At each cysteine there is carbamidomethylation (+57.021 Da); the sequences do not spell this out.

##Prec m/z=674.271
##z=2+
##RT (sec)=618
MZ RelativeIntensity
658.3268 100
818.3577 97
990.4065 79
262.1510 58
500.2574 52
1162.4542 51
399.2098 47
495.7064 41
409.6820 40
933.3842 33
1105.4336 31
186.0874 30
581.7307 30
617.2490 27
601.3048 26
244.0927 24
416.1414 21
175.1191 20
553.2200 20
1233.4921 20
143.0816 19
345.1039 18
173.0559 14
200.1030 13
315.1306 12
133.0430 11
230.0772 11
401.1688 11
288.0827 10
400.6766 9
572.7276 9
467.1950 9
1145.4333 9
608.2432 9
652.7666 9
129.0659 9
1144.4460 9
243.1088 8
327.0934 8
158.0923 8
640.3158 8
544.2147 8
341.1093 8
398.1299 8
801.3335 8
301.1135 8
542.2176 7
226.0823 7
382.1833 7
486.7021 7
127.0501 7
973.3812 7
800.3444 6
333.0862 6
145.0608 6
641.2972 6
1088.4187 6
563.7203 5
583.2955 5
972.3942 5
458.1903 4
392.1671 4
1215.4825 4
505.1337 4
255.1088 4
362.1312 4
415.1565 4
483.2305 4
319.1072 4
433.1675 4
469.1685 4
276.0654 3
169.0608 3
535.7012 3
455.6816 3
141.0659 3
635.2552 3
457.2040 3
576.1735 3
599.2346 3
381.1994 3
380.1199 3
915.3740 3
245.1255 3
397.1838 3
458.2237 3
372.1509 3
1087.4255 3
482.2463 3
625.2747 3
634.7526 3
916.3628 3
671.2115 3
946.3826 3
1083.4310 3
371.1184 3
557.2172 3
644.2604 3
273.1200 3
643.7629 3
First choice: (carb)-AAGDGDCGTTHSR (0.99)
Mods: carbamylation on the N-terminus; Matched intensity: 84%; Backbone bonds with an ion: 12 of 12; Protein match: Triokinase/FMN cyclase (TKFC, Q3LXA3); Protein's organism: Homo sapiens; Measured neutral mass: 1346.527 Da; Stretches of unproven order: none
Peak assignments: int AG 129.0659, immonium C(cam) 133.0430, int GD-CO 145.0608, a2 158.0923, int GD 173.0559, y1 175.1191, b2 186.0874, int GDG 230.0772, b3 243.1088, int AGD 244.0927, y2-NH3 245.1255, y2 262.1510, int DC 276.0654, int DGD 288.0827, int AGDG 301.1135, int CGT 319.1072, int GDC 333.0862, int GDGD 345.1039, y3-H2O 381.1994, y3-NH3 382.1833, int GTTH 397.1838, y3 399.2098, y7-H2O 2+ 400.6766, y7-NH3 2+ 401.1688, y7 2+ 409.6820, b5 415.1565, y8-H2O 2+ 458.1903, y8 2+ 467.1950, y4-H2O 482.2463, y4-NH3 483.2305, y9-H2O 2+ 486.7021, y9 2+ 495.7064, y4 500.2574, y10-H2O 2+ 544.2147, y10 2+ 553.2200, y11-H2O 2+ 572.7276, y11 2+ 581.7307, y5-H2O 583.2955, y5 601.3048, y12-H2O 2+ 608.2432, y12 2+ 617.2490, y6-H2O 640.3158, y6-NH3 641.2972, y6 658.3268, y7-H2O 800.3444, y7-NH3 801.3335, y7 818.3577, y8-H2O 915.3740, y8-NH3 916.3628, y8 933.3842, y9-H2O 972.3942, y9-NH3 973.3812, y9 990.4065, y10-H2O 1087.4255, y10 1105.4336, y11-H2O 1144.4460, y11-NH3 1145.4333, y11 1162.4542, y12-H2O 1215.4825, y12 1233.4921

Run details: Source organism: Homo sapiens. Sample details: clinical group: histologically normal; time: adult; material: CD4+ T cells; extract: basic reversed-phase peptide fractionation; method: basic reversed-phase fractionation, LTQ Orbitrap Elite; fraction: 14. The sample was digested using trypsin. The method of fragmentation was HCD.